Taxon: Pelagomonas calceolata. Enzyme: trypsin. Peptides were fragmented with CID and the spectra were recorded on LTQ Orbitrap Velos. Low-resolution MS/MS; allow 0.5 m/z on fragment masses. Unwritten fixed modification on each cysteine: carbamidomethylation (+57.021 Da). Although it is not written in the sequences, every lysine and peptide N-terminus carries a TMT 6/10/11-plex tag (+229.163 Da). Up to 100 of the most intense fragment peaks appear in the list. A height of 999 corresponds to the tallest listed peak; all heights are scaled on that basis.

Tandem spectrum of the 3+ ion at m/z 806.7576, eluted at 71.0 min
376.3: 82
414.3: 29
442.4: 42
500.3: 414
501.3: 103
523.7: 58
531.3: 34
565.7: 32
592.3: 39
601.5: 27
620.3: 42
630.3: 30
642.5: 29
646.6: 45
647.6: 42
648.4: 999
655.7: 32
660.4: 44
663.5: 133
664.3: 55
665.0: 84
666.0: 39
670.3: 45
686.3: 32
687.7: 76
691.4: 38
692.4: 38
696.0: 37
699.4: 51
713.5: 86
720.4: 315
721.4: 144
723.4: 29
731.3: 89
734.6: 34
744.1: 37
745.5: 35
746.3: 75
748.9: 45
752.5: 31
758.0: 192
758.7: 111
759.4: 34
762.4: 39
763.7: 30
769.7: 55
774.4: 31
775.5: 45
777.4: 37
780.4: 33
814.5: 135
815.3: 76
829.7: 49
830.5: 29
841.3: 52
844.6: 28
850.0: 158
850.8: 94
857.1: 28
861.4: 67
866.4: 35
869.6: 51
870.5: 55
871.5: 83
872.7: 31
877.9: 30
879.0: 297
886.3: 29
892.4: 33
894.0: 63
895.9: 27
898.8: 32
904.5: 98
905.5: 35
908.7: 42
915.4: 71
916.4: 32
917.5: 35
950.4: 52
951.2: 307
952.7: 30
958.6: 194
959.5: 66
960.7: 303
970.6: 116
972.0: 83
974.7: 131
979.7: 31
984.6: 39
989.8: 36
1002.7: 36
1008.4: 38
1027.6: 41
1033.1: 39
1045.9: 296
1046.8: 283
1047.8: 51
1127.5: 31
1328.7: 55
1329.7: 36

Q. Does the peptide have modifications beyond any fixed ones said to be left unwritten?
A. No, none.

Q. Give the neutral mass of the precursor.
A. In daltons, 2417.251, from (m/z − 1.00728) × 3.

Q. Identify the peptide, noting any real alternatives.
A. LVSTGAAESPDAWLAGYPLDR (prob. 99%)

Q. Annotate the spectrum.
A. b2 = 442.4 | y4 = 500.3 | y4 iso1 = 501.3 | y5 = 663.5 | y5 iso1 = 664.3 | b12^2 = 665.0 | y6 = 720.4 | y6 iso1 = 721.4 | y13^2 = 731.3 | b13^2 = 758.0 | b14^2 = 814.5 | b15^2 = 850.0 | y8 = 904.5 | y8 iso1 = 905.5 | b17-18^2 = 951.2 | b8 = 958.6 | b8 iso1 = 959.5 | b12 = 1328.7 | b12 iso1 = 1329.7

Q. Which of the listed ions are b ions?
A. b2, b8, b12, b13, b14 and b15.